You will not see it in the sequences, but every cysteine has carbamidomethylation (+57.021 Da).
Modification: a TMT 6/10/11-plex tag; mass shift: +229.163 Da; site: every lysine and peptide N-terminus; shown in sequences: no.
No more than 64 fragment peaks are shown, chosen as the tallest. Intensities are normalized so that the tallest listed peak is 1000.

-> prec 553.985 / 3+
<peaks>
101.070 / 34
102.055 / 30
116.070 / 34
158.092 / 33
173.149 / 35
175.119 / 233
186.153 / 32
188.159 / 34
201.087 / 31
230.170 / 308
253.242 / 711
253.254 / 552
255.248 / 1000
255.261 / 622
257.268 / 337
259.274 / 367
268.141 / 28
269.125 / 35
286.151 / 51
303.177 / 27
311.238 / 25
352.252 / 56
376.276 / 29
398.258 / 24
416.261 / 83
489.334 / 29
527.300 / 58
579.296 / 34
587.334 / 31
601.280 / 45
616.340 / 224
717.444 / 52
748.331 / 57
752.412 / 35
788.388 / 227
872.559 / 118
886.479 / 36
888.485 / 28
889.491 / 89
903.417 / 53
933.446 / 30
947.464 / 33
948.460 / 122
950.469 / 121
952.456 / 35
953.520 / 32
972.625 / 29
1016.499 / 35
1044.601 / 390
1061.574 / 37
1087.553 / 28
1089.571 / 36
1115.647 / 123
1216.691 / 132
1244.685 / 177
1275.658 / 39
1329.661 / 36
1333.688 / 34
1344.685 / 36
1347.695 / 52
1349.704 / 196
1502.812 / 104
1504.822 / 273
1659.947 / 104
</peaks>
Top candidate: GKLDGN[+0.9840]AELQR (confident, 99%)
Modifications: deamidation on N6
Formula: C65[13C]8H124N18[15N]2O23
Intensity explained: 29%
Cleavages seen: 8 of 10
Order not shown by the fragments: G1-K2, G5-N6
Peak identities: 1044.601 b6, 230.170 tag ion, 175.119 y1, 788.388 y7, 616.340 y5, 1244.685 b8, 1216.691 a8, 1115.647 b7, 872.559 b4, 1659.947 prec, 416.261 y3, 903.417 y8, 286.151 y2-NH3, 1016.499 y9, 101.070 imm Q, 158.092 y1-NH3, 102.055 imm E, 303.177 y2

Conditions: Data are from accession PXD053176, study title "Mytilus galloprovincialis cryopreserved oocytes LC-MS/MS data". Origin (species): Mytilus galloprovincialis. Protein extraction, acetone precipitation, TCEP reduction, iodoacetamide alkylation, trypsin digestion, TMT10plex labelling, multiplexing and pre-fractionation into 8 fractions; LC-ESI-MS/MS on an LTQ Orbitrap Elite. Sample details: material: oocytes; multiplexed conditions: seawater control, DMSO 1.5 M, ethylene glycol 1.5 M, each cryoprotectant with flash freezing or monitored slow freezing; fraction: 3. The peptides come from proteins digested with trypsin. Instrument of acquisition: LTQ Orbitrap Elite.